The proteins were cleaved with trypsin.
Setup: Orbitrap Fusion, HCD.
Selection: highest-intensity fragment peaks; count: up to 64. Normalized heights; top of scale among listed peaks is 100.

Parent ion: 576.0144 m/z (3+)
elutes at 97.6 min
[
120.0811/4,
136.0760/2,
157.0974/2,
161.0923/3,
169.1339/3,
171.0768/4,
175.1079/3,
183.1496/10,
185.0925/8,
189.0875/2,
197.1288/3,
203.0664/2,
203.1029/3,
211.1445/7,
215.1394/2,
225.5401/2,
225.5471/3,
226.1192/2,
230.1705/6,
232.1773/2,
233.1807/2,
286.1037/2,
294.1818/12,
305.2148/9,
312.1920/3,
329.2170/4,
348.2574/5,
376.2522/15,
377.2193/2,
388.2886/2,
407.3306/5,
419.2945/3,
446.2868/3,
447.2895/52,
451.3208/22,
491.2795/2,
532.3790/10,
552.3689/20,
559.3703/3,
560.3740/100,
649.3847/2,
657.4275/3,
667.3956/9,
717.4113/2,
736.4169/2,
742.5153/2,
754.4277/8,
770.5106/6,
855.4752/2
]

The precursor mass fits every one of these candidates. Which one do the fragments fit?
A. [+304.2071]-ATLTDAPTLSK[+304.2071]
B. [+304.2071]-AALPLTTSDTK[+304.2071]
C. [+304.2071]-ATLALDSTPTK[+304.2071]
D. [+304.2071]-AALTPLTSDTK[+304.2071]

[+304.2071]-AALPLTTSDTK[+304.2071], labeled B. Matched b and y ions stand at 2 for A, 10 for B, 3 for C and 8 for D.

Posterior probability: 0.99
Peak labels: 560.3740 b3 | 447.2895 b2 | 451.3208 y1 | 552.3689 y2 | 376.2522 b1 | 294.1818 internal PLT-H2O | 183.1496 internal LP-CO | 532.3790 a3 | 667.3956 y3 | 305.2148 whole tag | 185.0925 internal TT-H2O | 754.4277 y4 | 211.1445 internal LP | 770.5106 b5 | 348.2574 a1 | 171.0768 internal TS-H2O | 419.2945 a2 | 657.4275 b4 | 175.1079 internal TT-CO | 161.0923 internal TS-CO | 312.1920 internal PLT | 203.1029 internal TT | 197.1288 internal LT-H2O | 649.3847 y3-H2O | 742.5153 a5 | 189.0875 internal TS | 736.4169 y4-H2O | 855.4752 y5 | 215.1394 internal LT | 203.0664 internal SD